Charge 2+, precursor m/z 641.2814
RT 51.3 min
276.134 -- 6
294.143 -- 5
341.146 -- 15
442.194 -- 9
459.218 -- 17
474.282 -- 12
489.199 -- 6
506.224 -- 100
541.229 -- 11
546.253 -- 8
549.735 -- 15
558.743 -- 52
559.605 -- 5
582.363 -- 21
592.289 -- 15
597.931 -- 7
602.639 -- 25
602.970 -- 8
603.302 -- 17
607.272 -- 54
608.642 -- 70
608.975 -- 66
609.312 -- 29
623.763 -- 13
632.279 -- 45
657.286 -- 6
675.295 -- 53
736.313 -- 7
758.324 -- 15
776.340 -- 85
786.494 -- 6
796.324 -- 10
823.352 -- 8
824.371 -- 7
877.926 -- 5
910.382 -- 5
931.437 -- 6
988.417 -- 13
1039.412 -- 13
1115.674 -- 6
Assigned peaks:
  276.13 y2-H2O
  294.14 y2
  341.15 internal PDQ
  442.19 b4-NH3
  459.22 b4
  489.20 y4-NH3
  506.22 y4
  546.25 b5
  549.74 b10-H2O²⁺
  558.74 b10²⁺
  607.27 y5
  632.28 prec-H2O²⁺
  657.29 b6-H2O
  675.30 b6
  736.31 y6
  758.32 b7-H2O
  776.34 b7
  823.35 y7
  910.38 y8
  988.42 b9
  1039.41 y9
Call: NKESSETPDQF
How sure: 0.99
Modified residues: none; Calculated monoisotopic mass: 1280.5521 Da; Precursor mass error: -3.0 ppm; Bond coverage: 8 of 10; Protein: CD44 antigen (CD44, P16070); Observed mass: 1280.548 Da; Residues whose order the peaks leave open: N1-K2, P8-D9

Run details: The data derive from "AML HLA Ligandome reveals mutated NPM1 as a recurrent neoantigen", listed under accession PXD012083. The sample was sourced from Homo sapiens. The study profiles HLA class I and class II (HLA-DR) ligandomes of primary acute myeloid leukemia tumor samples and two AML cell lines to look for endogenous neoantigens from recurrent shared mutations such as NPM1. Thirteen patient PBMC samples were each measured three times with complementary acquisition methods on an Orbitrap Elite, and the cell lines were measured on a Fusion Lumos. The sample: material: peripheral blood mononuclear cells; clinical group: acute myeloid leukemia; extract: HLA-bound peptides (immunoprecipitation). Digestion enzyme: none used. The peptide ions were fragmented by CID.